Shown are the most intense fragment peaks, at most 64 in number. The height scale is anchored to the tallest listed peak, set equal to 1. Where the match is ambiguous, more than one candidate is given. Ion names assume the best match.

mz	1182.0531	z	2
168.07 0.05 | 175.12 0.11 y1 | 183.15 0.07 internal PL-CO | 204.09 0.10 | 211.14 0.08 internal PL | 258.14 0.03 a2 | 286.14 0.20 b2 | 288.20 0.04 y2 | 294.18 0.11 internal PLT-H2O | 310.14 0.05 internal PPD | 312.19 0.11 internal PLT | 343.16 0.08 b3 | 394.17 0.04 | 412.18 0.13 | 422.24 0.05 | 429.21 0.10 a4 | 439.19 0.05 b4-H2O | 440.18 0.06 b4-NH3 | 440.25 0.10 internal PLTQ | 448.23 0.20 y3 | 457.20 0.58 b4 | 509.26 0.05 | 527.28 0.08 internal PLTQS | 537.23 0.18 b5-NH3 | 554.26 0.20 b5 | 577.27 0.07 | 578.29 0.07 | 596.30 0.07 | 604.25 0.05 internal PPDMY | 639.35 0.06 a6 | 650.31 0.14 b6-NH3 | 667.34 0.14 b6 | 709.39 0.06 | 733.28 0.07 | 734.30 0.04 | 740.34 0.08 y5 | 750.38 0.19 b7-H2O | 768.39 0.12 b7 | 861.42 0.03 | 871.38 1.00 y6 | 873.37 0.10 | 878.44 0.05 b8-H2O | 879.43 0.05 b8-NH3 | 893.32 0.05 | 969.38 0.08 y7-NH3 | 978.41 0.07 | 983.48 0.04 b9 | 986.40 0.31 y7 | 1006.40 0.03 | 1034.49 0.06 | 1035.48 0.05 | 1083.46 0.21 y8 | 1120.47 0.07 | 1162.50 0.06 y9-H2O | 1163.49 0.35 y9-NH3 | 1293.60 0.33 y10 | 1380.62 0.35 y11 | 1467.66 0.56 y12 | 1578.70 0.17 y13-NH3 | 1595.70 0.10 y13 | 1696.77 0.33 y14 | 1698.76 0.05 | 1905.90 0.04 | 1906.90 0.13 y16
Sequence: [+57.0215]-LDGNPLTQSSLPPDMYEC[+57.0215]LR [0.60]; LD[+57.0215]GNPLTQSSLPPDMYEC[+57.0215]LR [0.10]; something unlisted [0.30]
Measured neutral mass: 2362.092 Da

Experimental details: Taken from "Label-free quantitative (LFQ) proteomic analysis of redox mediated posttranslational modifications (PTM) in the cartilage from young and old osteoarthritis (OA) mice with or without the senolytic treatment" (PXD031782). Derived from Mus musculus. Sample details: strain: C57BL/6; material: knee joint cartilage; health: osteoarthritis (anterior cruciate ligament transection). Digestion was done with trypsin. Spectrometer: Q Exactive HF.